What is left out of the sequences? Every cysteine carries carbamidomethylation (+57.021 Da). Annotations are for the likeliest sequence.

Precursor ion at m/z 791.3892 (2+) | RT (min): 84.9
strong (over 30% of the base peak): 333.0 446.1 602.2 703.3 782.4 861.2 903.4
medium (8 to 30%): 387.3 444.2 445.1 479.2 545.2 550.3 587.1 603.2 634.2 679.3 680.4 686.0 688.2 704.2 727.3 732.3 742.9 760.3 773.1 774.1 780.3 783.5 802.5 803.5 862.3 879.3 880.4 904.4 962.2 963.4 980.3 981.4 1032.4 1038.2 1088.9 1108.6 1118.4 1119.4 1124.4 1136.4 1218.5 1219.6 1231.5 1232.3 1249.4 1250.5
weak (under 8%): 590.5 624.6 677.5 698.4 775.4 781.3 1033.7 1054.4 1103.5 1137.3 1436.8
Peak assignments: 333.0 y2 +WK | 446.1 y3 +L | 688.2 y5 +LE | 802.5 y7 +GG | 962.2 y8 +C | 780.3 b6 | 1136.4 b10 | 1249.4 b11 +L | 727.3 y6-H2O | 545.2 b4-H2O | 602.2 b5-H2O | 1118.4 b10-H2O | 1119.4 b10-NH3 | 1231.5 b11-H2O | 1232.3 b11-NH3 | 782.4 p-H2O++ | 781.3 b6 iso1 | 963.4 y8 iso1 | 1137.3 b10 iso1 | 1250.5 b11 iso1
Top hit: M(+15.99)KTWGCGGLELWK [fairly confident, 85%]
Molecular formula: C71H108N18O19S2
Precursor error: +10.0 ppm
Explained intensity: 38%
Bond coverage: 5 of 12
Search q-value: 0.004
Source protein: IS30 family transposase (AU473_20665, A0AAN1AM85)

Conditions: Sample from Escherichia coli. Sample conditions: material: cells. The protease used was trypsin. The instrument in this experiment was LTQ Orbitrap Elite; ions were fragmented by CID. The fragment scans are low resolution (about ±0.5 m/z).